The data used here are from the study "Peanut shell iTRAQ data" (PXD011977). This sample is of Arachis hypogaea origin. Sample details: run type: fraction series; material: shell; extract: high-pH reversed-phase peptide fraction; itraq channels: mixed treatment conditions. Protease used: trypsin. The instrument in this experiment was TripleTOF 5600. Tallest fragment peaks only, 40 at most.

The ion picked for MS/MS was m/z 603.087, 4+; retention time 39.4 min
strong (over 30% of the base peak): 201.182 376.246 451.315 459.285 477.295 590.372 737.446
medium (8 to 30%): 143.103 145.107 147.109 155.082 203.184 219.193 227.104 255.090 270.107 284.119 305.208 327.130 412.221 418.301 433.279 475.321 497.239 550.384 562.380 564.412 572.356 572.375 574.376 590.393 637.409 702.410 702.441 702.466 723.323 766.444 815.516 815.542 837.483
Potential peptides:
#1 (itraq8)-ATLFPGDGIGPEIAESVK(itraq8)	confident
PTMs: an iTRAQ 8-plex tag on the N-terminus and an iTRAQ 8-plex tag on K18
Chemical formula: C95[13C]14H177N25[15N]2O33
Calculated mass: 2408.3412 Da
Matched intensity: 57%
Backbone bonds with an ion: 10 of 17
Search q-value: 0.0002
Peak assignments: 155.082: int PG | 270.107: int PGD | 305.208: cleaved tag | 327.130: int PGDG | 376.246: b1+ | 451.315: y1+ | 459.285: b2-H2O+ | 477.295: b2+ | 550.384: y2+ | 562.380: a3+ | 572.375: b3-H2O+ | 590.372: b3+ | 637.409: y3+ | 702.410: y11++ | 737.446: b4+ | 766.444: y4+ | 837.483: y5+